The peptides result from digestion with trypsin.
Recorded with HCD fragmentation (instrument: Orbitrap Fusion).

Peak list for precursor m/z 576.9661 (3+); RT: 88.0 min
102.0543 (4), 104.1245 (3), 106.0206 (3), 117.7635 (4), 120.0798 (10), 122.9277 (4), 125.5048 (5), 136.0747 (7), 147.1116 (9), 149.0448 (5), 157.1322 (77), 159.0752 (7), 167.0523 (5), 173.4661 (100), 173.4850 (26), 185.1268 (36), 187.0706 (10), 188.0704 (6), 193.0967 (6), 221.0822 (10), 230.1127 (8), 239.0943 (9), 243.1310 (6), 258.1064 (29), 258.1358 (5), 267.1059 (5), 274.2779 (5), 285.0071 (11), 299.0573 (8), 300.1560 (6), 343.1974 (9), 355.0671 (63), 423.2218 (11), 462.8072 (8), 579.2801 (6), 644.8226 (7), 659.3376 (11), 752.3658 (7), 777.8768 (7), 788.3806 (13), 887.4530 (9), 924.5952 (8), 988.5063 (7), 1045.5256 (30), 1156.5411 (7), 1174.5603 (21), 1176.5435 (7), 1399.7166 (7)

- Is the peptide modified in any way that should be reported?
  Nope.

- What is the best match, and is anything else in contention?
    ALADALEGTVEHVFEK	confident, 99%

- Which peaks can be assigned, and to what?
  102.05: Imm-E; 120.08: Imm-F; 147.11: y1; 157.13: a2; 185.13: b2; 258.11: internal ADA; 423.22: y3; 579.28: y10-17(2+); 644.82: b13-18(2+); 659.34: y5; 788.38: y6; 887.45: y7; 988.51: y8; 1045.53: y9; 1156.54: y10-18; 1174.56: y10

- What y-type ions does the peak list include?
  y1, y3, y5, y6, y7, y8, y9 and y10.